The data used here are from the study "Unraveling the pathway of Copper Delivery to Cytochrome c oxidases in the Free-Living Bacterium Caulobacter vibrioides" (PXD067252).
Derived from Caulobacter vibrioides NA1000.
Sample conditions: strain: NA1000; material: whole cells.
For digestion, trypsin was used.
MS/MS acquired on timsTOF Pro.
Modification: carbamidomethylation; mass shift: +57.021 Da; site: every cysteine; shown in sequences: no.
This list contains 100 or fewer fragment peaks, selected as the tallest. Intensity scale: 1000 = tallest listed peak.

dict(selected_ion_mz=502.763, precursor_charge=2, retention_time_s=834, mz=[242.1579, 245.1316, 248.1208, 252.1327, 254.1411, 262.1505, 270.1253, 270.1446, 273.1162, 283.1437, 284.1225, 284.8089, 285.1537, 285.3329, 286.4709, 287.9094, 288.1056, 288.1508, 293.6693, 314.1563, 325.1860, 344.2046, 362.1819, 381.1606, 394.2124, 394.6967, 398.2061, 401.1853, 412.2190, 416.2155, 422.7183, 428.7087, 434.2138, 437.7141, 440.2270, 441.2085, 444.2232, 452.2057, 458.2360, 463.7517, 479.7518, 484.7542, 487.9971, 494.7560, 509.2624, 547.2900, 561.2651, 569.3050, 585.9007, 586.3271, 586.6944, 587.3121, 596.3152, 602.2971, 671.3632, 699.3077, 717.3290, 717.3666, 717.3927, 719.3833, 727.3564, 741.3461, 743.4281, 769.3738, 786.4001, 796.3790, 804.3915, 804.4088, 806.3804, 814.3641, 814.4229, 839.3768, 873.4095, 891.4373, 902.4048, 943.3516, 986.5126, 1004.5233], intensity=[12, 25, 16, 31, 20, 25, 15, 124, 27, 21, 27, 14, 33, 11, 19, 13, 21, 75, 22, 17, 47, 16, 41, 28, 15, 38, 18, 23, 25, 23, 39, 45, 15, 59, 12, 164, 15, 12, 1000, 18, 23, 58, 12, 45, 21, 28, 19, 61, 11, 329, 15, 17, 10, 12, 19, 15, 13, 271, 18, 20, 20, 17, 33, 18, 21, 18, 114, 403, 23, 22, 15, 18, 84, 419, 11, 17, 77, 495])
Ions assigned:
  458.2360 y4+
  586.3271 y5+ +K
  293.6693 y5++
  717.3666 y6+ +M
  804.4088 y7+ +S
  891.4373 y8+ +S
  288.1508 b3+ +LSS
  547.2900 b5+ +MK
  273.1162 y2-NH3+
  440.2270 y4-H2O+
  441.2085 y4-NH3+
  569.3050 y5-NH3+
  285.1537 y5-NH3++
  786.4001 y7-H2O+
  873.4095 y8-H2O+
  437.7141 y8-NH3++
  270.1446 b3-H2O+
  401.1853 b4-H2O+
  314.1563 b6-NH3++
  1004.5233 precursor+
  284.1225 internal PAD
  412.2190 internal KPAD
First choice: LSSMKPADR (almost certain, 99%)
Formula: C41H73N13O14S
Calculated monoisotopic mass: 1003.5121 Da
Bonds covered: 5 of 8
Neutral mass: 1003.511 Da
Stretches of unproven order: P6-R9